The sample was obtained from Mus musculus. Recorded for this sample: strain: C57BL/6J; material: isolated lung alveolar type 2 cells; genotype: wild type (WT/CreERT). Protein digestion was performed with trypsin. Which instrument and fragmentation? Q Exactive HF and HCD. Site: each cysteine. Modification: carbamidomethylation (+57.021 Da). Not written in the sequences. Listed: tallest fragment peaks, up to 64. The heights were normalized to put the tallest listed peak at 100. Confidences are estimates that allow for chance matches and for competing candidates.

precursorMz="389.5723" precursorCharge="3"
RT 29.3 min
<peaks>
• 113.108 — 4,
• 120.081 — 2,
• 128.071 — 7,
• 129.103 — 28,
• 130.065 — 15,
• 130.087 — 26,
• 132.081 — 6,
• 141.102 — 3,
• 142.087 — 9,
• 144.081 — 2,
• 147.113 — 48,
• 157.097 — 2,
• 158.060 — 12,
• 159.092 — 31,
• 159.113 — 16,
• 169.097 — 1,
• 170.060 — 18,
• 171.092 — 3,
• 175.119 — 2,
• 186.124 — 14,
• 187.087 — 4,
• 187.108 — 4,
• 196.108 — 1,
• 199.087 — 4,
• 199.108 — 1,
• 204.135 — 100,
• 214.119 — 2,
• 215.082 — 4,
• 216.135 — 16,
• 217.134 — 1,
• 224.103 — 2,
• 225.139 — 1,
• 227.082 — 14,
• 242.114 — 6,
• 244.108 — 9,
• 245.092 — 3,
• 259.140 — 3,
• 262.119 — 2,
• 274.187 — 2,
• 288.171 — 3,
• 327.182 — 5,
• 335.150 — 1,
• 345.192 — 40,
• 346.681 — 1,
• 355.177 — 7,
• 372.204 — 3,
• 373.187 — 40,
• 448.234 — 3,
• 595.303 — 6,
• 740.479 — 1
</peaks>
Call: no reliable match
Precursor neutral mass: 1165.695 Da